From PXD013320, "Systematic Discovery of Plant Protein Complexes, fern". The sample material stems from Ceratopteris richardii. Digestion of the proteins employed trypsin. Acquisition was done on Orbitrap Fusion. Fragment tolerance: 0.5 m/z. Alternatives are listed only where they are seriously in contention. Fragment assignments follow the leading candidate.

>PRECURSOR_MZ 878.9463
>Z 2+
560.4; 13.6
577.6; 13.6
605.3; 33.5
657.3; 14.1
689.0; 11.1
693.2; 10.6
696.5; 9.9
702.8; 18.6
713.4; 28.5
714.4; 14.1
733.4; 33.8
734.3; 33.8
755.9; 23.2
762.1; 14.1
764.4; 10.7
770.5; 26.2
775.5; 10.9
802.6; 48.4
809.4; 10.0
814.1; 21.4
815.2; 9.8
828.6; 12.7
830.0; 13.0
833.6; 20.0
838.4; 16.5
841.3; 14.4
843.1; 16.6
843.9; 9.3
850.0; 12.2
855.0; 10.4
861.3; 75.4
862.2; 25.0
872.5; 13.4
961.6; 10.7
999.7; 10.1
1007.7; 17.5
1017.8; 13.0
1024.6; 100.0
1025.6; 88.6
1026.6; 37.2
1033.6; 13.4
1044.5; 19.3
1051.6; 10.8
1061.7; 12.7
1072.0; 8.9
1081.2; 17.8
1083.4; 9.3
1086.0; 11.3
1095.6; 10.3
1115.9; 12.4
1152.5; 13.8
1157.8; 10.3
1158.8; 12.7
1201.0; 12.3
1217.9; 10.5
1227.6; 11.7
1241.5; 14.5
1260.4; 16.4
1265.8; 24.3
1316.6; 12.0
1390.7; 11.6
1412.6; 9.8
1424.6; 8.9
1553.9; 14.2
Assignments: 713.4 = y7 | 828.6 = y8 +D | 1024.6 = y10 +PV | 1152.5 = y11 +Q | 1265.8 = y12 +L | 605.3 = b6 | 733.4 = b7 +Q | 1044.5 = b10 +PVD | 1227.6 = b12-17 | 714.4 = y7 iso1
Assignment: GAAYELQPVDLSTGAHK (near certain)
Modified residues: none
Formula: C77H121N21O26
Calculated monoisotopic mass: 1755.8792 Da
Precursor error: -0.6 ppm
Share of listed intensity explained: 24%
Cleavages seen: 5 of 16
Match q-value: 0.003
From protein: glutathione transferase (KP509_07G051100, A0A8T2UEU9)
Residues: 26-42
Observed mass: 1755.878 Da
Residues the ladder does not order: G1-E5, P8-V9, L11-K17